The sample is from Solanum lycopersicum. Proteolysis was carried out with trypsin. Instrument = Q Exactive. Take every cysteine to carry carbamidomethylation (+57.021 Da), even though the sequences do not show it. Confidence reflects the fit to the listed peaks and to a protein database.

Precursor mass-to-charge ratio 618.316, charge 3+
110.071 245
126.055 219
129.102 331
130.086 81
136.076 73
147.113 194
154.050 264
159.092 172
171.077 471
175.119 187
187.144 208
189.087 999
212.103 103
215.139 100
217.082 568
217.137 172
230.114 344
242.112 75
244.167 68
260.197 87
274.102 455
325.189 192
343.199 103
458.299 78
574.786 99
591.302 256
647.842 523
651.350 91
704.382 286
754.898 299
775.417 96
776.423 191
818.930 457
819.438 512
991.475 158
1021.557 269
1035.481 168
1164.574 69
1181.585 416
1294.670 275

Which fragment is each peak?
[(147.113, "y1"), (260.197, "y2"), (1021.557, "y9"), (1181.585, "y10"), (591.302, "y10(2+)"), (1294.670, "y11"), (647.842, "y11(2+)"), (704.382, "y12(2+)"), (754.898, "y13(2+)"), (818.930, "y15(2+)"), (217.082, "b2"), (274.102, "b3"), (129.102, "y1-18"), (130.086, "y1-17"), (1164.574, "y10-17"), (189.087, "a2"), (187.144, "int(TI-28)"), (212.103, "int(GAT-18)"), (215.139, "int(TI)"), (230.114, "int(GAT)"), (343.199, "int(GATI)"), (110.071, "immonium H"), (819.438, "y15(2+) 13C")]

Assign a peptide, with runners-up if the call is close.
{"SEGATILCGGERPQHLK": 0.99}